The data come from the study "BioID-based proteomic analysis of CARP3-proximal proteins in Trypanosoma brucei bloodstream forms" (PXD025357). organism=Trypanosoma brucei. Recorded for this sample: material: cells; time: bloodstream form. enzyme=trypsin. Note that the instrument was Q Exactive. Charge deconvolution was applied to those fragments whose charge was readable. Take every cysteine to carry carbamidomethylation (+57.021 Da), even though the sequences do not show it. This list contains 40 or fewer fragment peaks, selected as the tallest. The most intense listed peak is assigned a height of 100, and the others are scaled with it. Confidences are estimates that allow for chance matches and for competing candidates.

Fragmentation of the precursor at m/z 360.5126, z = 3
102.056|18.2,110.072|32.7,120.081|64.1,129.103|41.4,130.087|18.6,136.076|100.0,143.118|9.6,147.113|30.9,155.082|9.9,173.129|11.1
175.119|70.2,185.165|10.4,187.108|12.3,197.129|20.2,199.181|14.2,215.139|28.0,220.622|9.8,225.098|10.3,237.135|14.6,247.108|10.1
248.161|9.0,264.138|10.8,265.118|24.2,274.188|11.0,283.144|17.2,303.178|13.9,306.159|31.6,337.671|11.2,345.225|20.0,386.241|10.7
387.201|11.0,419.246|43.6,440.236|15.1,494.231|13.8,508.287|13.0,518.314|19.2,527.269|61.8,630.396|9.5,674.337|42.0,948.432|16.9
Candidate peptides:
1. LEYFSHQR: 99%
Chemical formula: C49H70N14O14
Calculated mass: 1078.5196 Da
Precursor error: -3.3 ppm
Matched intensity: 54%
Bond coverage: 5 of 7
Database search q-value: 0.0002
From protein: Eukaryotic translation initiation factor 4E, putative (Tb11.01.3630, Q383A4)
Location: 409-416
Neutral mass: 1078.516 Da
Order not shown by the fragments: L1-Y3
Assignments:
ion	m/z
imm E	102.056
imm H	110.072
imm F	120.081
imm Y	136.076
y(1)	175.119
a(2)	215.139
y(3)^2	220.622
SH internal	225.098
y(4)^2	264.138
y(2)	303.178
y(5)^2	337.671
y(3)	440.236
y(4)	527.269
y(5)	674.337
y(7)-H2O	948.432